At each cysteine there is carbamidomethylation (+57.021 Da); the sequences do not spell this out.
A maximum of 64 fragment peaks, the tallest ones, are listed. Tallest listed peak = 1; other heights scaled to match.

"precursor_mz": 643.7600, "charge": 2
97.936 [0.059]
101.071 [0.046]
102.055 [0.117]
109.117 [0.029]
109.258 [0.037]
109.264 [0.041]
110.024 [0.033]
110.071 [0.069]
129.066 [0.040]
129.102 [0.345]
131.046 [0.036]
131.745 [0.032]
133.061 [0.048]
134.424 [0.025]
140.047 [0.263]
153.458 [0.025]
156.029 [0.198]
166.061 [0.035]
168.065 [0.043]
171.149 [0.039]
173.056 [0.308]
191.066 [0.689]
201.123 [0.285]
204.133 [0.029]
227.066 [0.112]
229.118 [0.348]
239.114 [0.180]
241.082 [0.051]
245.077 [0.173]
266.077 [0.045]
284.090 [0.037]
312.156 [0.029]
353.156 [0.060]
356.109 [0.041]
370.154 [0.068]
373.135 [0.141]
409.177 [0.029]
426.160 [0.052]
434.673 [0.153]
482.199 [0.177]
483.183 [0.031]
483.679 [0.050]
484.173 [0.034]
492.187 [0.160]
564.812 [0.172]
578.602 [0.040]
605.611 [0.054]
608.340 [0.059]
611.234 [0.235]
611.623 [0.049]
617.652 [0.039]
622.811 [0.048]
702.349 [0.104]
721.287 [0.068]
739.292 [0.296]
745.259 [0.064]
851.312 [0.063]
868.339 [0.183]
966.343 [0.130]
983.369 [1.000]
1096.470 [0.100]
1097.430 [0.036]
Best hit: THNEEQEDIDG (prob. 99%)
PTMs: none
Molecular formula: C50H75N15O25
Backbone bonds with an ion: 8 of 10
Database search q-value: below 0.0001
From protein: Pyruvate kinase (NEMVEDRAFT_v1g157664, A7RER9)
Protein's organism: Nematostella vectensis
Order not shown by the fragments: T1-H2, D10-G11
What each peak is: {"983.369": "b8", "191.066": "y2", "229.118": "int DI", "173.056": "y2-H2O", "739.292": "b6", "201.123": "int DI-CO", "611.234": "b5", "868.339": "b7", "239.114": "b2", "482.199": "b4", "245.077": "int ED", "492.187": "b8++", "434.673": "b7++", "373.135": "int NEE", "966.343": "b8-NH3", "102.055": "imm E", "227.066": "int ED-H2O", "110.071": "imm H", "721.287": "b6-H2O", "370.154": "b6++", "851.312": "b7-NH3", "353.156": "b3", "426.160": "b7-NH3++", "483.679": "b8-NH3++", "101.071": "imm Q", "483.183": "b8-H2O++"}

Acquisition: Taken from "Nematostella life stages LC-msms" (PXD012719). The sample is from Nematostella vectensis. Digestion of the proteins employed trypsin. Fragmentation was carried out by HCD, with Q Exactive as the instrument.